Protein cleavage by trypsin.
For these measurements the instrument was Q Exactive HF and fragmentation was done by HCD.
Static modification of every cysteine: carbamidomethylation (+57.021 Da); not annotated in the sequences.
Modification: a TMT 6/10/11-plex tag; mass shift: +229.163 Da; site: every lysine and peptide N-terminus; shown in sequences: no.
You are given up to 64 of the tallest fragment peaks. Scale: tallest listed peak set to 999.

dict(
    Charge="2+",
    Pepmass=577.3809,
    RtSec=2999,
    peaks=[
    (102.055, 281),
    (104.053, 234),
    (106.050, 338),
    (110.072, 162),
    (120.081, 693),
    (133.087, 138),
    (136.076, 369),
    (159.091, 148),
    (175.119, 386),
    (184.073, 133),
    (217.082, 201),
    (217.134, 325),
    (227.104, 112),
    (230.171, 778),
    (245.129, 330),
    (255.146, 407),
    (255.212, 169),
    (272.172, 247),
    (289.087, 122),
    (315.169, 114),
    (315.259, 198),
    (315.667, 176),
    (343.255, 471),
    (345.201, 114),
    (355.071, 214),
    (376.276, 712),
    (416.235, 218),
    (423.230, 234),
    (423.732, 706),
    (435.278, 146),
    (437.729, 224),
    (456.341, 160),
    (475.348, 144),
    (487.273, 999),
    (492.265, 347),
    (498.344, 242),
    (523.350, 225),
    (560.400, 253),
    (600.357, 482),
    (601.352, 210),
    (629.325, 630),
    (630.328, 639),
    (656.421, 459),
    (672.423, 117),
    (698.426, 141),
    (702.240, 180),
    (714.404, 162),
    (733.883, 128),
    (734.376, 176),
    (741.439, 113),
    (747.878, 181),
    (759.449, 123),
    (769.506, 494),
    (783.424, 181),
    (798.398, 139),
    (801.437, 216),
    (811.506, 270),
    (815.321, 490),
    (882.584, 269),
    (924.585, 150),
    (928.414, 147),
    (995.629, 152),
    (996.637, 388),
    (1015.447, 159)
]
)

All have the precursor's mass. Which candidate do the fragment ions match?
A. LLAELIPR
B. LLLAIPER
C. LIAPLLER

The answer is A.

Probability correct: 0.99
Identified fragments: immonium E (102.055); y1 (175.119); tag ion (230.171); y2-NH3 (255.146); y2 (272.172); a1 (315.259); b1 (343.255); b2 (456.341); y4 (498.344); b4 (656.421); y6 (698.426); b5 (769.506); y7 (811.506); b6 (882.584)